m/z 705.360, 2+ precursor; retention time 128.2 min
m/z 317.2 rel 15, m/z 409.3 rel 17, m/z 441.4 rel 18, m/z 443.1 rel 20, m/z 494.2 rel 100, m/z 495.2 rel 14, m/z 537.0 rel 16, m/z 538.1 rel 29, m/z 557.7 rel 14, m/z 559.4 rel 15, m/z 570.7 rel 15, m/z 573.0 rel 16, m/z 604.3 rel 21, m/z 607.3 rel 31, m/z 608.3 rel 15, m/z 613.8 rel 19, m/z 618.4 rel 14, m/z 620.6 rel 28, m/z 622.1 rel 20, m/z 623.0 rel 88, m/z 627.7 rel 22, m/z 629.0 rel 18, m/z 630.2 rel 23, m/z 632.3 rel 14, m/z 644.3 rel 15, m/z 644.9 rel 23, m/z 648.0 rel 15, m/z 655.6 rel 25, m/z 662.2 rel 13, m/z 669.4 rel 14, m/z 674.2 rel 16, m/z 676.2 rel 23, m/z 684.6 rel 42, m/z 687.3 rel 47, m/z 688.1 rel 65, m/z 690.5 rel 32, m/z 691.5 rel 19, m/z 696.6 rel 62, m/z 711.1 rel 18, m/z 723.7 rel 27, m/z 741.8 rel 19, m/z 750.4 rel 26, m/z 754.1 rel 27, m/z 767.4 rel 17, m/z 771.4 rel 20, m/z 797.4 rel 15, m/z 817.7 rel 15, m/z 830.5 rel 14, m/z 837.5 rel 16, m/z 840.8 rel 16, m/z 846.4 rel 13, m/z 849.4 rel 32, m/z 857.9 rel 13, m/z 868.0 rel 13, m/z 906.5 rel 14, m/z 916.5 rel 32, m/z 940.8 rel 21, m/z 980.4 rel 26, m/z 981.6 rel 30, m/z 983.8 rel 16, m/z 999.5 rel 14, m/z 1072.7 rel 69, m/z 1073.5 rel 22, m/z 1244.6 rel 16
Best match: TTNIMEILRGDF, probability 99%
Monoisotopic mass: 1408.7021 Da | Explained intensity: 33% | Backbone bonds with an ion: 7 of 11 | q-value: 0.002 | Precursor neutral mass: 1408.705 Da
What each peak is:
| m/z | ion |
|---|---|
| 317.2 | b3 |
| 494.2 | y4 |
| 495.2 | y4 isotope |
| 607.3 | y5 |
| 608.3 | y5 isotope |
| 623.0 | b11²⁺ |
| 696.6 | prec-H2O²⁺ |
| 849.4 | y7 |
| 916.5 | b8 |
| 980.4 | y8 |
| 1072.7 | b9 |
| 1073.5 | b9 isotope |
| 1244.6 | b11 |

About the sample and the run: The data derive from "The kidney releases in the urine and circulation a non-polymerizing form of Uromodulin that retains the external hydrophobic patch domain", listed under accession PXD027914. The origin of the sample is Homo sapiens. Digest: chymotrypsin. The fragmentation method was CID. Expect fragment mass errors of up to 0.5 m/z.